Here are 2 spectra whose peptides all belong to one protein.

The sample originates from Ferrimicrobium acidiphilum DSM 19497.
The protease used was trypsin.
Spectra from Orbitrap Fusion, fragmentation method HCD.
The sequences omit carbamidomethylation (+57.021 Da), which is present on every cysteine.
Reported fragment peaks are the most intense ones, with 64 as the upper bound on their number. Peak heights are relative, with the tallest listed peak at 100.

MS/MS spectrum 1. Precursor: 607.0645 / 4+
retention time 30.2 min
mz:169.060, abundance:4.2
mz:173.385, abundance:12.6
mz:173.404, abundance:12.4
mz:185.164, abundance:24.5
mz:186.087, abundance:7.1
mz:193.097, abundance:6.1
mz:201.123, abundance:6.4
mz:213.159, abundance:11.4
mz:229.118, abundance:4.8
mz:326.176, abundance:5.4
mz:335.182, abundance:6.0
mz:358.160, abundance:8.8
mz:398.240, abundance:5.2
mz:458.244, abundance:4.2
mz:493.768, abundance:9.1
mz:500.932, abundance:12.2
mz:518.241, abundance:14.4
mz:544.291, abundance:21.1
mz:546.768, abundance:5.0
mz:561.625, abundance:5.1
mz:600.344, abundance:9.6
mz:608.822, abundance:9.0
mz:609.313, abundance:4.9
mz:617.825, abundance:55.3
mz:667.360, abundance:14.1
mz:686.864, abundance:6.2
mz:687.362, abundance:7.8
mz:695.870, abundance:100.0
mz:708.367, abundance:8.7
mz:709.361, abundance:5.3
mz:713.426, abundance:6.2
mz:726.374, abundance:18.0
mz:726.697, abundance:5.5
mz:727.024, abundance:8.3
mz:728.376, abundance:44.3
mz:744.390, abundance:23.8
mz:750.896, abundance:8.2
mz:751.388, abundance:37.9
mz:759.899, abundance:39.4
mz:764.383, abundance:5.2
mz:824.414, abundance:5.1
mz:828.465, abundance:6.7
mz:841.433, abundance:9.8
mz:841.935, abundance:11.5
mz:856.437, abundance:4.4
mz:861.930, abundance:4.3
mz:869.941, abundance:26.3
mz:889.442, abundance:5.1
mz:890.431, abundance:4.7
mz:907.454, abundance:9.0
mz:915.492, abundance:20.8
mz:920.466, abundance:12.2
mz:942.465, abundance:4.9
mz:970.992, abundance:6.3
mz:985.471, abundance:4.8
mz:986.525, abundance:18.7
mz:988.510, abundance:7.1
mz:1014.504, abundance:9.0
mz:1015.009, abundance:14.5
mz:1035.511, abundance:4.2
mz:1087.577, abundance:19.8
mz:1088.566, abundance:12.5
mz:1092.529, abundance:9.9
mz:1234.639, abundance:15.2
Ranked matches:
#1 VLGQSTTGYQGVFTASDLSTHKK | very high
Interpreted peaks: 600.344: y5 | 713.426: y6 | 828.465: y7 | 915.492: y8 | 458.244: y8++ | 986.525: y9 | 493.768: y9++ | 1087.577: y10 | 544.291: y10++ | 1234.639: y11 | 617.825: y11++ | 667.360: y12++ | 695.870: y13++ | 759.899: y14++ | 841.433: y15++ | 869.941: y16++ | 920.466: y17++ | 970.992: y18++ | 1014.504: y19++ | 213.159: b2 | 398.240: b4 | 687.362: b7 | 744.390: b8 | 907.454: b9 | 1035.511: b10 | 1092.529: b11 | 608.822: y11-H2O++ | 609.313: y11-NH3++ | 686.864: y13-H2O++ | 750.896: y14-H2O++ | 751.388: y14-NH3++ | 726.374: b8-H2O | 889.442: b9-H2O | 890.431: b9-NH3 | 185.164: a2 | 186.087: int GQ | 201.123: int LS | 841.935: y15++ M+1 | 1015.009: y19++ M+1
Looks chimeric with: DLEQPIPMDR/2 at m/z 607.30, with 229.118: b2 | 358.160: b3 | 518.241: y4 | 728.376: y6 | 856.437: y7 | 985.471: y8

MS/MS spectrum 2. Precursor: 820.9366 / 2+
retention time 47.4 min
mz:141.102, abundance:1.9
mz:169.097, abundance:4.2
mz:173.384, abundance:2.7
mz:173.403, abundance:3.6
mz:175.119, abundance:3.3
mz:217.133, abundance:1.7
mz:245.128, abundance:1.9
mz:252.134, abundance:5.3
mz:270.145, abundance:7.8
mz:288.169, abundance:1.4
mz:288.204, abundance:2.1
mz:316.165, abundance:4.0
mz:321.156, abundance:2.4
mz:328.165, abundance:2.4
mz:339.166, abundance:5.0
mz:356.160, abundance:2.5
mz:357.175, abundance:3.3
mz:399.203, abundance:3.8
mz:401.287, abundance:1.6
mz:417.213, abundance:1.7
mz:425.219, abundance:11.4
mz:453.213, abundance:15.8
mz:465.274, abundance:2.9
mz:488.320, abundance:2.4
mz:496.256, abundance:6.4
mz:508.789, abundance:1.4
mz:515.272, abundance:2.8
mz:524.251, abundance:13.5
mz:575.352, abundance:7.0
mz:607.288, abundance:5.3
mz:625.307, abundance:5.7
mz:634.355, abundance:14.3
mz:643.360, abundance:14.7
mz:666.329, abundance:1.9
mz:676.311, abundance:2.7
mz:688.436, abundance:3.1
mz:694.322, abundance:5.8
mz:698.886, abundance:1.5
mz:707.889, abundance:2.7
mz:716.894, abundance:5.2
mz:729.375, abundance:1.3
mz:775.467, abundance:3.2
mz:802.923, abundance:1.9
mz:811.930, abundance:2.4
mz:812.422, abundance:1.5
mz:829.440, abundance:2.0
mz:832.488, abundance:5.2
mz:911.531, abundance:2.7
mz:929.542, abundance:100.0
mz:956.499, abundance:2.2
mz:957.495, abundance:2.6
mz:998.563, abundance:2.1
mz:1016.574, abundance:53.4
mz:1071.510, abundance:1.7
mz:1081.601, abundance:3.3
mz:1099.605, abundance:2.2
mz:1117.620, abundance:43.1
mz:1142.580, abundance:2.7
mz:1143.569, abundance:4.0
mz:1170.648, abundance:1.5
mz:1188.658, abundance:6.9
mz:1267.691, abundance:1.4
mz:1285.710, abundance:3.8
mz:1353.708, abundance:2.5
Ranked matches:
#1 [Gln->pyro-Glu]-QPFPATSPGSISSLLR | very high
Interpreted peaks: 175.119: y1 | 288.204: y2 | 401.287: y3 | 488.320: y4 | 575.352: y5 | 688.436: y6 | 775.467: y7 | 832.488: y8 | 929.542: y9 | 465.274: y9++ | 1016.574: y10 | 508.789: y10++ | 1117.620: y11 | 1188.658: y12 | 1285.710: y13 | 643.360: y13++ | 716.894: y14++ | 356.160: b3 | 453.213: b4 | 524.251: b5 | 911.531: y9-H2O | 998.563: y10-H2O | 1099.605: y11-H2O | 1170.648: y12-H2O | 1267.691: y13-H2O | 634.355: y13-H2O++ | 707.889: y14-H2O++ | 607.288: b6-H2O | 694.322: b7-H2O | 328.165: a3 | 425.219: a4 | 496.256: a5 | 811.930: precursor-H2O++ | 812.422: precursor-NH3++ | 141.102: int PA-CO | 169.097: int PA | 217.133: int PF-CO | 245.128: int PF | 252.134: int PAT-H2O | 270.145: int PAT | 316.165: int FPA | 357.175: int PATS | 417.213: int FPAT

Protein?
Lipoprotein (FEAC_11280, A0A0D8FV87).

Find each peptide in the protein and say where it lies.
QPFPATSPGSISSLLR (111-126), VLGQSTTGYQGVFTASDLSTHKK (139-161).

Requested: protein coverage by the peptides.
Coverage: 39 of 236 residues, 17%.